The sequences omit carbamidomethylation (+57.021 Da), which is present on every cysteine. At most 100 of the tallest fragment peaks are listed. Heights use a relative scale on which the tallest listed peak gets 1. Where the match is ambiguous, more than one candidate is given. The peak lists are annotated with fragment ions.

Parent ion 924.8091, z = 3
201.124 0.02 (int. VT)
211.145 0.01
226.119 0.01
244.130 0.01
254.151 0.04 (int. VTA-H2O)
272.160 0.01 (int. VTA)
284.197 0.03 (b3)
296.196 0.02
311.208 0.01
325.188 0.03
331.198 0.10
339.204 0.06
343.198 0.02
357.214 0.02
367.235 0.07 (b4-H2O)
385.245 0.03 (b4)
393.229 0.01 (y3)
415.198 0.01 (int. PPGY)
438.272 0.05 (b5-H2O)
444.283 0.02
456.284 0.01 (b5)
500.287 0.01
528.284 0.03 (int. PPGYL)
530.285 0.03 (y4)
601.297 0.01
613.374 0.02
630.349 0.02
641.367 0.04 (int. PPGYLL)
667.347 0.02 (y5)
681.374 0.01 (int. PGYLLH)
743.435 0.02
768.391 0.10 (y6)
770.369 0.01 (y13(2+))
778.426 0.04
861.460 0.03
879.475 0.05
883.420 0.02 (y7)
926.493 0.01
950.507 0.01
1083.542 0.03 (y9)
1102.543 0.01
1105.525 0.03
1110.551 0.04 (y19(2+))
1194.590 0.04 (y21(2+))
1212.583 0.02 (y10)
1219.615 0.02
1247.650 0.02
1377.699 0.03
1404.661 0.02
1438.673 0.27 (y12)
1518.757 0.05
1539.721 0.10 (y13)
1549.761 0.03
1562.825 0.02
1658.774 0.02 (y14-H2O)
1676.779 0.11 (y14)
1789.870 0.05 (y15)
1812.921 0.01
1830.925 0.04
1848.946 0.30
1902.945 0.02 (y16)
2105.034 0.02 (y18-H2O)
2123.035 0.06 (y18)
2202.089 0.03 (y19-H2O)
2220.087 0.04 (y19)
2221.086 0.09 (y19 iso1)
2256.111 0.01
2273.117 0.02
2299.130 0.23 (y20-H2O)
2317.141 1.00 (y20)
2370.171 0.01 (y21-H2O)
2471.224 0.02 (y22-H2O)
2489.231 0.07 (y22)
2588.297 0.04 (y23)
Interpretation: AIVTAPPGYLLHTPEESLDTHHFAR (0.99)
Molecular formula: C126H190N34O37 | Calculated mass: 2771.4031 Da | Mass error: +0.8 ppm | Matched intensity: 71% | Bond coverage: 18 of 24 | Species: Streptomyces rimosus | Precursor neutral mass: 2771.405 Da

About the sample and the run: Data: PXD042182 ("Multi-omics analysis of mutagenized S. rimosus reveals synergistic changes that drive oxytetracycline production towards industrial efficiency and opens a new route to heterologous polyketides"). Sample species: Streptomyces rimosus subsp. rimosus. The sample: material: cells. The peptides result from digestion with trypsin. The measurements were made on Q Exactive HF. Processing: isotope clusters collapsed and converted to charge 1; other peaks left as measured.